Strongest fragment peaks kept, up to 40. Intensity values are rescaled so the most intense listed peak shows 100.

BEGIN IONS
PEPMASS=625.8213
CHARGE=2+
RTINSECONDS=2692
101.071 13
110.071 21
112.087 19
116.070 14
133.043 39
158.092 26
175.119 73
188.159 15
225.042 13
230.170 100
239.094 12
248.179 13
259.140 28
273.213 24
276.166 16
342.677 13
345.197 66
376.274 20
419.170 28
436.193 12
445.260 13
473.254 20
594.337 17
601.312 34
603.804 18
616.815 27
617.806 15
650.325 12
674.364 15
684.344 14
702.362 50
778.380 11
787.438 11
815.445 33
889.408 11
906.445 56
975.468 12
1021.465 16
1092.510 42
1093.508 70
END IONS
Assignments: imm Q (101.071), imm R-NH3 (112.087), imm C(cam) (133.043), y1-NH3 (158.092), y1 (175.119), intact tag (230.170), y2-NH3 (259.140), y2 (276.166), b1 (345.197), y3-NH3 (419.170), y3 (436.193), a2 (445.260), b2 (473.254), b3 (601.312), prec-H2O++ (616.815), y5 (650.325), a4 (674.364), b4-H2O (684.344), b4 (702.362), y6 (778.380), b5 (815.445), y7-NH3 (889.408), y7 (906.445), b6 (975.468)
Proposed peptides: {"(tmt)-DQQTLC(cam)TR": "99%"}
Precursor mass error: -0.6 ppm | Residues whose order the peaks leave open: none

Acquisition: The sample was taken from Canis lupus familiaris. Recorded for this sample: material: cerebrospinal fluid. The peptides come from proteins digested with trypsin. Mass spectrometer: Q Exactive Plus.